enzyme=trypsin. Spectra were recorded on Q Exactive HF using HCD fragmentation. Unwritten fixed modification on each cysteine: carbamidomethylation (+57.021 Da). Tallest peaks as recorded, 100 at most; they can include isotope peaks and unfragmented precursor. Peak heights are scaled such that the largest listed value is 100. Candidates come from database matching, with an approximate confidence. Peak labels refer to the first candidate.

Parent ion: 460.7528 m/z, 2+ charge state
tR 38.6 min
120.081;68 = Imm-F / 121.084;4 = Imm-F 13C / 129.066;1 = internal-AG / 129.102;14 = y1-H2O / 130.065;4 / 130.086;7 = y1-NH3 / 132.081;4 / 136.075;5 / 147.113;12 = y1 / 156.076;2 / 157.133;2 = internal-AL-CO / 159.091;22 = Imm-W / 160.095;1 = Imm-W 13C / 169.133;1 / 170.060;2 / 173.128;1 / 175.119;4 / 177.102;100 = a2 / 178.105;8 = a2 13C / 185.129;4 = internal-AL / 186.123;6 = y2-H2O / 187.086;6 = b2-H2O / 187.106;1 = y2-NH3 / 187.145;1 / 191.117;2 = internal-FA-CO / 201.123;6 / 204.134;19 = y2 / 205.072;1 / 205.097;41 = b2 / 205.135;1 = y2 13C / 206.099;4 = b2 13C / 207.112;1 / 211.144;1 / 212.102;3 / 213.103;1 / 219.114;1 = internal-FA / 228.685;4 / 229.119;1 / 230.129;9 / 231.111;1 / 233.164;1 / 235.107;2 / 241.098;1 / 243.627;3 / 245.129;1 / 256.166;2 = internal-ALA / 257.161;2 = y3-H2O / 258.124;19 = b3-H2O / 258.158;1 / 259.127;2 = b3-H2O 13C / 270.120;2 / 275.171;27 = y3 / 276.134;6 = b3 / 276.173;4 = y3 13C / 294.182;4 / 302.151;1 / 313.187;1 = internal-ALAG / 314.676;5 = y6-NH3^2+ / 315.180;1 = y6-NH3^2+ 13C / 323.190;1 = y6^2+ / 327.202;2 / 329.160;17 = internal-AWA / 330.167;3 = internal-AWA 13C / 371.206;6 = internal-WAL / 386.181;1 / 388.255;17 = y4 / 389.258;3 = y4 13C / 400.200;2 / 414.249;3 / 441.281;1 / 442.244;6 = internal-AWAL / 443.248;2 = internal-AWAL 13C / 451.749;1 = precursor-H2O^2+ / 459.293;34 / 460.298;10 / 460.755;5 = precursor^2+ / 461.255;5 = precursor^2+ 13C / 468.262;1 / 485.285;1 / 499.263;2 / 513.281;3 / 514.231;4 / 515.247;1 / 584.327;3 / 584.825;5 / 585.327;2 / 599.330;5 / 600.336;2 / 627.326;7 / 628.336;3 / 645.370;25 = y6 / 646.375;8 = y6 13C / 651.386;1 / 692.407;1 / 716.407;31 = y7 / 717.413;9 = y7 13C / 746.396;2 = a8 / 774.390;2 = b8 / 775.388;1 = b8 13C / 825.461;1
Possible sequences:
1) GFAWALAGK: secure, 99%
Explained intensity: 77%; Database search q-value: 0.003; Observed mass: 919.491 Da; Order not shown by the fragments: G1-F2, W4-A5